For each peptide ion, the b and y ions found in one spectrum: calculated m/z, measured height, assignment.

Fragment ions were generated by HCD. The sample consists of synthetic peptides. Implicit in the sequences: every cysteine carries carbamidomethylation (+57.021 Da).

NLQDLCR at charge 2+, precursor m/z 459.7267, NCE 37
[175.119,50] y1
[228.134,16] b2
[335.150,31] y2
[346.163,1] y5^2
[356.193,4] b3
[448.234,100] y3
[563.261,73] y4
[691.319,93] y5
[804.403,6] y6

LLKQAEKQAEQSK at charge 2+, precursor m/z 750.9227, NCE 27
[147.113,10] y1
[234.145,27] y2
[355.270,9] b3
[362.203,16] y3
[483.329,19] b4
[554.366,8] b5
[562.283,9] y5
[634.354,22] b11^2
[637.839,100] y11^2
[677.870,16] b12^2
[683.409,10] b6
[690.342,15] y6
[694.381,16] y12^2
[818.437,16] y7
[947.479,15] y8
[1018.516,36] y9
[1139.642,18] b10
[1146.575,42] y10
[1274.670,12] y11

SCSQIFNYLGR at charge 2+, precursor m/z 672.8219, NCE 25
[175.119,3] y1
[232.140,22] y2
[248.070,45] b2
[345.224,12] y3
[441.745,1] y7^2
[463.161,20] b4
[508.288,14] y4
[549.291,4] y9^2
[576.245,22] b5
[622.331,28] y5
[629.306,5] y10^2
[723.313,4] b6
[769.399,100] y6
[837.356,2] b7
[882.483,50] y7
[1000.419,4] b8
[1010.542,24] y8
[1097.574,73] y9
[1113.503,3] b9